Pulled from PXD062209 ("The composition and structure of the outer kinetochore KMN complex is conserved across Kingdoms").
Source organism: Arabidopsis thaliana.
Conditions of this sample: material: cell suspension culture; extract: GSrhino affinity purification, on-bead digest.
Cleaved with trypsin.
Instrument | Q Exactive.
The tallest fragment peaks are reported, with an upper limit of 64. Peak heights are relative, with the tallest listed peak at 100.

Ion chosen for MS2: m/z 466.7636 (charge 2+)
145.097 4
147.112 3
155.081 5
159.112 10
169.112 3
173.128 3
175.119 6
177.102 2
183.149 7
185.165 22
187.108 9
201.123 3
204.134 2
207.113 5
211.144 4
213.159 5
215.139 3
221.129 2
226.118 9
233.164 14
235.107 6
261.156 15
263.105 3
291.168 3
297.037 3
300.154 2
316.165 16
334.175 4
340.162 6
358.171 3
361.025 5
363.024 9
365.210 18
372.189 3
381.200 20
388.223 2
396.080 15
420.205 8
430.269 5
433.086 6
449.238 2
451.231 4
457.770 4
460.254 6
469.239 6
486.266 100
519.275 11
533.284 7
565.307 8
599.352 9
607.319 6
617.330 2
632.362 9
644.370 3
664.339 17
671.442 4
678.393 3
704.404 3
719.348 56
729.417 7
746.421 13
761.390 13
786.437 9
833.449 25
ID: VSFIPQNK
Conf.: confident
Elemental formula: C43H69N11O12; Calculated mass: 931.5127 Da; Precursor error: -0.1 ppm; Share of listed intensity explained: 37%; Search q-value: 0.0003; Source protein: Uncharacterized protein At5g13310 (T31B5_130, Q9LYU5); Position in protein: 298-305; Taxon: Arabidopsis thaliana; Neutral mass: 931.513 Da; Order not shown by the fragments: P5-Q6
Peaks accounted for:
m/z 486.266: y4
m/z 833.449: y7
m/z 316.165: b3-H2O
m/z 261.156: y2
m/z 746.421: y6
m/z 159.112: a2
m/z 599.352: y5
m/z 187.108: b2
m/z 340.162: internal PQN
m/z 469.239: y4-NH3
m/z 334.175: b3
m/z 147.112: y1
m/z 372.189: y3-NH3